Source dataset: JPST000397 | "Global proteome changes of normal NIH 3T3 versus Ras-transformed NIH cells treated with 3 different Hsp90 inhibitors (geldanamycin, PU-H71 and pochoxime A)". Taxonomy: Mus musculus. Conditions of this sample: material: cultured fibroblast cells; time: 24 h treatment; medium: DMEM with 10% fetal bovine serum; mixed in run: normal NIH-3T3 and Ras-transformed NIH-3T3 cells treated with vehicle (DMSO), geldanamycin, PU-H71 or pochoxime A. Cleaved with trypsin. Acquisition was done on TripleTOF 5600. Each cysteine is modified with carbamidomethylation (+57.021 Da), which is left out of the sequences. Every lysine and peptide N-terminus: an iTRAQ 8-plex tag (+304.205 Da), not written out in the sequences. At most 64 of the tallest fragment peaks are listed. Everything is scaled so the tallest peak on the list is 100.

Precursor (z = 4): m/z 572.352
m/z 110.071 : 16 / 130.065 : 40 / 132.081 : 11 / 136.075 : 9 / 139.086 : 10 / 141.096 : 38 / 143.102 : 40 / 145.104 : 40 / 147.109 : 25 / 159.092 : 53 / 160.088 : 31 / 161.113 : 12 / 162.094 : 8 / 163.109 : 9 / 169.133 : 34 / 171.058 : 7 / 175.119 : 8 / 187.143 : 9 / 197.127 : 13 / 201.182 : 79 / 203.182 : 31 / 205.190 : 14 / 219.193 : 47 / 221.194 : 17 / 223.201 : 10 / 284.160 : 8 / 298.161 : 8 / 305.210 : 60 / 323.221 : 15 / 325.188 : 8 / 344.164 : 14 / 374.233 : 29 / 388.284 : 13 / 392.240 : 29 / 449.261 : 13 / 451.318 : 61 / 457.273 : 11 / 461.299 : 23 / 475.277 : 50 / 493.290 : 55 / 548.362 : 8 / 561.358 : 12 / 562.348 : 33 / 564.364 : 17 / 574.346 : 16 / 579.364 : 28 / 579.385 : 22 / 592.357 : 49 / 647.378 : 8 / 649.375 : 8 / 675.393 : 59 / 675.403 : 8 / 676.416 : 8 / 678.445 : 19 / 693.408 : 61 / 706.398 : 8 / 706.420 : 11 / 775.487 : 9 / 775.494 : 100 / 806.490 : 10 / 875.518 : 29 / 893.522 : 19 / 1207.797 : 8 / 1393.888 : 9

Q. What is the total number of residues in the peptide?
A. It has 12 residues.

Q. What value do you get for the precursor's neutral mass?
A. The calculation (m/z − 1.00728) × 4 returns 2285.379 Da.

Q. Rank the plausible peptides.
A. STVTLSWKPVQK, 0.99

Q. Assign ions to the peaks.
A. imm W (159.092) | internal PV-CO (169.133) | internal PV (197.127) | tag ion (305.210) | internal PVQ (325.188) | b1 (392.240) | y1 (451.318) | b2-H2O (475.277) | b2 (493.290) | y2-NH3 (562.348) | a3 (564.364) | b3-H2O (574.346) | y2 (579.385) | b3 (592.357) | b4-H2O (675.393) | y3 (678.445) | b4 (693.408) | internal SWK (706.420) | y4 (775.494) | b5 (806.490) | b6-H2O (875.518) | b6 (893.522) | y5 (1207.797) | y6 (1393.888)